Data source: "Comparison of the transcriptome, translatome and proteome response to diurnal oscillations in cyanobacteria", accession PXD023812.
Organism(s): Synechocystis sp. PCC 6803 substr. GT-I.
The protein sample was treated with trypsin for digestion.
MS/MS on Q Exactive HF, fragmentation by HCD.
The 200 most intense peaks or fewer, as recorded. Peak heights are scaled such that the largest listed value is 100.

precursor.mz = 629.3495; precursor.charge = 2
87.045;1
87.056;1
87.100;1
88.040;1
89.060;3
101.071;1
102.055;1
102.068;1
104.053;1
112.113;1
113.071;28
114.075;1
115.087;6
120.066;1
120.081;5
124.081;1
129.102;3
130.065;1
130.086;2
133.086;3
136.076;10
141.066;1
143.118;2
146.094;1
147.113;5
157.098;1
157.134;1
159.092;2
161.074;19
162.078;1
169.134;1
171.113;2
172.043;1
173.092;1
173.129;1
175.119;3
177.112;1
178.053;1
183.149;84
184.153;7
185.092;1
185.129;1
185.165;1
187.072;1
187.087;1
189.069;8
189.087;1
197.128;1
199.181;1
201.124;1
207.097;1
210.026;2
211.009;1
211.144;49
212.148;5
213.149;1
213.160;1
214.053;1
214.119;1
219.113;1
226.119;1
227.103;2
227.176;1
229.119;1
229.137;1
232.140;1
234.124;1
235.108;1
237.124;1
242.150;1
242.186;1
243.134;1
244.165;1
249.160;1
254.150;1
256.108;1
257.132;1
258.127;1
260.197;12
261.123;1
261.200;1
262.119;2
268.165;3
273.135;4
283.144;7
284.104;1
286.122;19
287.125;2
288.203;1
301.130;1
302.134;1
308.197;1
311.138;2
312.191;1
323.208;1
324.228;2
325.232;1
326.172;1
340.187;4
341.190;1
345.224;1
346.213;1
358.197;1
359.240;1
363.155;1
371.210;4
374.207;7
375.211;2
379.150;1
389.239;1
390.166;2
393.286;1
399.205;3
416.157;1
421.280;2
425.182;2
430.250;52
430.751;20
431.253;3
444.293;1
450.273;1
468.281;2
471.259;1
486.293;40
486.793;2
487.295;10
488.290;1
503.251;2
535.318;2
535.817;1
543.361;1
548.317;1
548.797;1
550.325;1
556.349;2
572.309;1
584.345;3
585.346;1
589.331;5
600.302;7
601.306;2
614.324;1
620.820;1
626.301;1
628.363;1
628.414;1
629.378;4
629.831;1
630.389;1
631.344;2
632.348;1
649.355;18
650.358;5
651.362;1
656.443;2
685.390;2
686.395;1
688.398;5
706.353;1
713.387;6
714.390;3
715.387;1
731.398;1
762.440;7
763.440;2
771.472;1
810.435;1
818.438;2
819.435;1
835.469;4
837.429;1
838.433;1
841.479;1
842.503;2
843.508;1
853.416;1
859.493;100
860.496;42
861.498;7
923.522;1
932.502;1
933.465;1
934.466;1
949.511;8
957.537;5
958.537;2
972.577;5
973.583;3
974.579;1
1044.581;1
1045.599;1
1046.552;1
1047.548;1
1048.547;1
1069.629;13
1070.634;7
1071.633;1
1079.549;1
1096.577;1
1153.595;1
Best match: GMPLPLYPELK - 0.99
PTMs: none
Formula: C60H96N12O15S
Calculated monoisotopic mass: 1256.6839 Da
Intensity explained: 77%
Backbone bonds with an ion: 9 of 10
Protein match: Slr0384 protein (slr0384, Q55598)
Position in protein: 88-98
Organism: Synechocystis sp.
Measured neutral mass: 1256.684 Da
Matched peaks: 147.113: y1 | 260.197: y2 | 389.239: y3 | 486.293: y4 | 649.355: y5 | 762.440: y6 | 859.493: y7 | 430.250: y7(2+) | 972.577: y8 | 1069.629: y9 | 535.318: y9(2+) | 189.069: b2 | 286.122: b3 | 399.205: b4 | 129.102: y1-H2O | 130.086: y1-NH3 | 242.186: y2-H2O | 468.281: y4-H2O | 631.344: y5-H2O | 841.479: y7-H2O | 161.074: a2 | 258.127: a3 | 371.210: a4 | 183.149: internal PL-CO | 211.144: internal PL | 227.103: internal PE | 243.134: internal EL | 261.123: internal YP | 308.197: internal PLP | 324.228: internal LPL | 340.187: internal PEL | 374.207: internal PLY | 390.166: internal YPE | 421.280: internal PLPL | 471.259: internal PLYP | 487.295: internal LPLY | 503.251: internal LYPE | 584.345: internal PLPLY | 600.302: internal PLYPE | 713.387: internal PLYPEL | 102.055: imm E | 104.053: imm M | 136.076: imm Y | 162.078: a2 M+1 | 184.153: internal PL-CO M+1 | 212.148: internal PL M+1 | 213.149: internal PL M+2 | 261.200: y2 M+1 | 287.125: b3 M+1 | 325.232: internal LPL M+1 | 341.190: internal PEL M+1 | 375.211: internal PLY M+1 | 430.751: y7(2+) M+1 | 431.253: y7(2+) M+2 | 535.817: y9(2+) M+1 | 585.346: internal PLPLY M+1 | 601.306: internal PLYPE M+1 | 632.348: y5-H2O M+1 | 650.358: y5 M+1 | 651.362: y5 M+2 | 714.390: internal PLYPEL M+1 | 763.440: y6 M+1 | 860.496: y7 M+1 | 861.498: y7 M+2 | 973.583: y8 M+1 | 974.579: y8 M+2 | 1070.634: y9 M+1 | 1071.633: y9 M+2
Probable second peptide in the scan: NWDADLVVLGR/2 at m/z 629.33, with 175.119: y1 | 232.140: y2 | 301.130: b2 | 345.224: y3 | 416.157: b3 | 444.293: y4 | 543.361: y5 | 656.443: y6 | 771.472: y7 | 957.537: y9